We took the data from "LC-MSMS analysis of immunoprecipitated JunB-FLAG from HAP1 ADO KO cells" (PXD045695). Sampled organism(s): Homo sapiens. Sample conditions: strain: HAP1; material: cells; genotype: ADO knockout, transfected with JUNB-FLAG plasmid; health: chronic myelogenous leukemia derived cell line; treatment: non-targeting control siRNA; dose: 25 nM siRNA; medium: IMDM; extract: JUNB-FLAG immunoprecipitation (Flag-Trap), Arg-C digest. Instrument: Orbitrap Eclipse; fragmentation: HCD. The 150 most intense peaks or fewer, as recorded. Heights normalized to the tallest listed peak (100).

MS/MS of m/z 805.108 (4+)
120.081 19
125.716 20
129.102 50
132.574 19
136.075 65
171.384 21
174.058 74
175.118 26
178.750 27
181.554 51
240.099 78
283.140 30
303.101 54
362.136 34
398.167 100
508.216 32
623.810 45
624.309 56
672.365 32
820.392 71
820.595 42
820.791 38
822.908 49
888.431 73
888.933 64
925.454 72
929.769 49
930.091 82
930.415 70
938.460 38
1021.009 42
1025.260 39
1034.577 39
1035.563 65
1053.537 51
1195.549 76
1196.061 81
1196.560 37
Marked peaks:
m/z 175.118: y1
m/z 925.454: y7
m/z 1053.537: y8
m/z 822.908: y13^2
m/z 888.431: y14^2
m/z 1195.549: y20^2
m/z 929.769: y24^3
m/z 174.058: b1
m/z 303.101: b2
m/z 283.140: internal QPG
m/z 398.167: internal PGQD
m/z 120.081: immonium F
m/z 136.075: immonium Y
m/z 888.933: y14^2 M+1
m/z 1196.061: y20^2 M+1
m/z 1196.560: y20^2 M+2
Proposed peptide: [+42.0106]-MEQPGQDPTSDDVMDSFLEKFQSQPYR [90%]
Monoisotopic mass: 3216.4016 Da
Intensity explained: 48%
Bonds covered: 9 of 26
Protein: Tetratricopeptide repeat protein 4 (TTC4, O95801)
Position in protein: 1-27
Organism: Homo sapiens